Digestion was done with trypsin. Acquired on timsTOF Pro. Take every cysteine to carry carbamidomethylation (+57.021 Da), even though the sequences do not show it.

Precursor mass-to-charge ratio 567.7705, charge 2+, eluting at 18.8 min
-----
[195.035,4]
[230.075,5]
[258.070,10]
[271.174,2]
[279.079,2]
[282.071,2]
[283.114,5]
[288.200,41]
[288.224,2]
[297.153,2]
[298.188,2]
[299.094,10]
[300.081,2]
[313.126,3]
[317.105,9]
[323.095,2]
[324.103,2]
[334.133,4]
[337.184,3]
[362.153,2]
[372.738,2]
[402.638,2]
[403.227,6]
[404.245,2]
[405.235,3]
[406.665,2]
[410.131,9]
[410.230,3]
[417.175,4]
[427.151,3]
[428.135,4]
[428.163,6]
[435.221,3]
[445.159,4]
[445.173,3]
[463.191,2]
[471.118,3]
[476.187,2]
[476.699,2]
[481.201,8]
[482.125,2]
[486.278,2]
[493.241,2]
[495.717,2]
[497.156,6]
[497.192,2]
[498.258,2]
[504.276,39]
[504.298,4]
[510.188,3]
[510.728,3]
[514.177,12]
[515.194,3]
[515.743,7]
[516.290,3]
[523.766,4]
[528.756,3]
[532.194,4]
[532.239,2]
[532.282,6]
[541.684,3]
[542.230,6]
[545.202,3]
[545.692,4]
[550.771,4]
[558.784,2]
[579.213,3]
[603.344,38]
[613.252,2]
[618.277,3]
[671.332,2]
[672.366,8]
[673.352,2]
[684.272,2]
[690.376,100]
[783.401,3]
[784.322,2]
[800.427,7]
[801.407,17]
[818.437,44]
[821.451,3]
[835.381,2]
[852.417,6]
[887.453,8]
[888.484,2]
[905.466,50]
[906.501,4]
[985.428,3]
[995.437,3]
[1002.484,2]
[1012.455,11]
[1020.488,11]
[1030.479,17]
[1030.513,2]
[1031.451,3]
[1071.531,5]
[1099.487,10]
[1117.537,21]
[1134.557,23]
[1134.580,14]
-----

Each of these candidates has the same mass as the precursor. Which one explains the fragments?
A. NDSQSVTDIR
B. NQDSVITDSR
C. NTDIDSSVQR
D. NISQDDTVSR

A. Matched b and y ion counts: 12 for A, 3 for B, 1 for C and 1 for D.

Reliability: 99%
Ion assignments: [(230.075, "b2"), (271.174, "y2-NH3"), (288.200, "y2"), (299.094, "b3-H2O"), (300.081, "b3-NH3"), (317.105, "b3"), (337.184, "y6-NH3^2"), (403.227, "y3"), (427.151, "b4-H2O"), (428.135, "b4-NH3"), (445.173, "b4"), (504.276, "y4"), (514.177, "b5-H2O"), (532.194, "b5"), (603.344, "y5"), (613.252, "b6-H2O"), (672.366, "y6-H2O"), (673.352, "y6-NH3"), (690.376, "y6"), (800.427, "y7-H2O"), (801.407, "y7-NH3"), (818.437, "y7"), (887.453, "y8-H2O"), (905.466, "y8"), (1002.484, "y9-H2O"), (1020.488, "y9")]